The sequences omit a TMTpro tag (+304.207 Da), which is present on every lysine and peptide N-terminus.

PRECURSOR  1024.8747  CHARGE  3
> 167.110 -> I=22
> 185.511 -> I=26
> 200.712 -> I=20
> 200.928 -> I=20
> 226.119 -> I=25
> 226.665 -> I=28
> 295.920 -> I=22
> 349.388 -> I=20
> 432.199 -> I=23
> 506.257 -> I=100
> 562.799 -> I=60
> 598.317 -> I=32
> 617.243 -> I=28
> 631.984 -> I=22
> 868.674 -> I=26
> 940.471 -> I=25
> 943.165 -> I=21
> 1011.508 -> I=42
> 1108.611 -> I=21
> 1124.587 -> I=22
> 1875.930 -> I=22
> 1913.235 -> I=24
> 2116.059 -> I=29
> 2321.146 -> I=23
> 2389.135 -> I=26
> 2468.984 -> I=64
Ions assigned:
- b6, 940.471
- b7, 1011.508
- y7, 1108.611
- b8, 1124.587
- b21, 2321.146
Best hit: YNTAADALAALVDAAASAPQMDVSK
ID confidence: 60%
Competing matches: nothing close
Measured neutral mass: 3071.602 Da

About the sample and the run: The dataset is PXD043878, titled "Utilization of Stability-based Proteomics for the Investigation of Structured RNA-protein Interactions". Sample from Homo sapiens. Enzyme: trypsin. The measurements used Orbitrap Exploris 480 as the mass spectrometer and HCD for fragmentation.